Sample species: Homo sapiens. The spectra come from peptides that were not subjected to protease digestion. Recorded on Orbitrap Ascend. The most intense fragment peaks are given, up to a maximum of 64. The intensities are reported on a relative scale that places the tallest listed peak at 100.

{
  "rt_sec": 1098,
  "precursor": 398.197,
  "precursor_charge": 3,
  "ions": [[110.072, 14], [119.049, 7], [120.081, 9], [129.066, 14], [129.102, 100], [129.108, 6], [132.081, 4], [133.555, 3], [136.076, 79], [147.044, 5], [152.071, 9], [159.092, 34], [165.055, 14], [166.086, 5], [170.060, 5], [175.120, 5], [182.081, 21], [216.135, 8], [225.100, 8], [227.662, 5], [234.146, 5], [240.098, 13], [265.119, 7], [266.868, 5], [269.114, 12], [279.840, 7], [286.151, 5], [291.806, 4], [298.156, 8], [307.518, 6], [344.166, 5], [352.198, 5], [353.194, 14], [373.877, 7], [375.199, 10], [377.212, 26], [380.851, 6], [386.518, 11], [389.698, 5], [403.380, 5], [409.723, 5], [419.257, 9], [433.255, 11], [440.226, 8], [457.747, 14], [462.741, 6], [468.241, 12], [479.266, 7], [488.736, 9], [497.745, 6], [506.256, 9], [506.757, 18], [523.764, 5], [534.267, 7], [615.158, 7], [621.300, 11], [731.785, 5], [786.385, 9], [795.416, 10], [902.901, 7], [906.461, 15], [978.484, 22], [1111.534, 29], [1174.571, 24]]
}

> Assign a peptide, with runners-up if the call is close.
EQWKSHKSY, 99%

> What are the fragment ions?
110.07 immonium H, 136.08 immonium Y, 159.09 immonium W, 182.08 y1, 240.10 b2-H2O, 269.11 y2, 353.19 internal-KSH, 375.20 y6++, 440.23 internal-SHKS, 462.74 b7++, 468.24 y7++, 497.75 b8-NH3++, 506.26 b8++, 523.76 y8-NH3++, 534.27 y4, 621.30 y5, 906.46 b7-H2O

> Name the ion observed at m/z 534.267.
m/z 534.267 = y4; the last 4 residues (HKSY), charge 1+.

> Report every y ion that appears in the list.
y1, y2, y4, y5, y6 and y7.

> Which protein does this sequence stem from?
Immunoglobulin lambda constant 3 (IGLC3, P0DOY3), residues 77 to 85.